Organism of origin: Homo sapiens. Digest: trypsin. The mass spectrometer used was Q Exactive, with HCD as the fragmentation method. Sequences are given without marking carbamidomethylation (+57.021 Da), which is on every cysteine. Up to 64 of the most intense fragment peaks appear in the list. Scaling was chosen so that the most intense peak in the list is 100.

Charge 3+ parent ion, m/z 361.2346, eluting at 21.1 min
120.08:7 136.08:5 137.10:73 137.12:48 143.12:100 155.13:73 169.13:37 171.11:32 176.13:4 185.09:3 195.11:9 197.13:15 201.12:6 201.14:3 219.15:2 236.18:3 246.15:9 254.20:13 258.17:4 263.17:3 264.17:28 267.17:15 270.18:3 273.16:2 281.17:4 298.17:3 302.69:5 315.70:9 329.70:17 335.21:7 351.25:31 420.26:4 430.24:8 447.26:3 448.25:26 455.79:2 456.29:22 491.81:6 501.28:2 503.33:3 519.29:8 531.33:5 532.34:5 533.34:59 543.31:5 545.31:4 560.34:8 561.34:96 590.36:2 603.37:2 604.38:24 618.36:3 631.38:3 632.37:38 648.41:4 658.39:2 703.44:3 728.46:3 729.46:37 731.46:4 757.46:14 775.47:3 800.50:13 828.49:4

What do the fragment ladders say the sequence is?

The precursor ion at m/z 361.2346 carries charge 3+, so its neutral mass is 1080.682 Da.

Start at 19.018 (water plus a proton) and follow the y series from the C-terminus:
y1 155.13: +136.11 = K(+8.01)
y2 254.20: +99.07 = V
y3 351.25: +97.05 = P
y 648.41: +297.16 = an unassigned stretch
From the last y ion up to MH+: 433.28 = an unassigned stretch

Here is the b series, read from the N-terminus and starting from a proton (1.007):
b2 171.11: +170.10 = possibly A + V, or G + L/I
b 531.33: +360.22 = an unassigned stretch
b 618.36: +87.03 = S
b 828.49: +210.13 = possibly L/I + P
End of the b ladder to MH+ - H2O: 235.19 = an unassigned stretch

From b 171.11, y 648.41 and the neutral mass: 263.18 = an unassigned stretch
From b 531.33, y 648.41 and the neutral mass: 97.04 = P
From b 618.36, y 351.25 and the neutral mass: 113.09 = L/I

That gives <gap 170.10><gap 263.18>PSLPVK[Label:13C(6)15N(2)]; these steps do not settle the rest. L stands for leucine or isoleucine, which have the same mass.

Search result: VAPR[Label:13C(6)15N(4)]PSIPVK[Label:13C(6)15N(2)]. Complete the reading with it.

The gap of 170.10 is VA, calculated 170.106.
The gap of 263.18 is PR[Label:13C(6)15N(4)], calculated 263.162.
The peptide's calculated mass is 1080.677 Da.

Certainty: very high, 99%
Fragment matches: y1-H2O at 137.12 | a2 at 143.12 | y1 at 155.13 | b2 at 171.11 | y3²⁺ at 176.13 | y2-H2O at 236.18 | y2 at 254.20 | internal PSI at 298.17 | internal APR[Label:13C(6)15N(4)] at 335.21 | y3 at 351.25 | internal PR[Label:13C(6)15N(4)]PS at 448.25 | y8²⁺ at 456.29 | y9²⁺ at 491.81 | a5 at 503.33 | b5 at 531.33 | internal PR[Label:13C(6)15N(4)]PSI at 561.34 | b6 at 618.36 | y6 at 648.41 | internal PR[Label:13C(6)15N(4)]PSIP at 658.39 | a8 at 800.50 | b8 at 828.49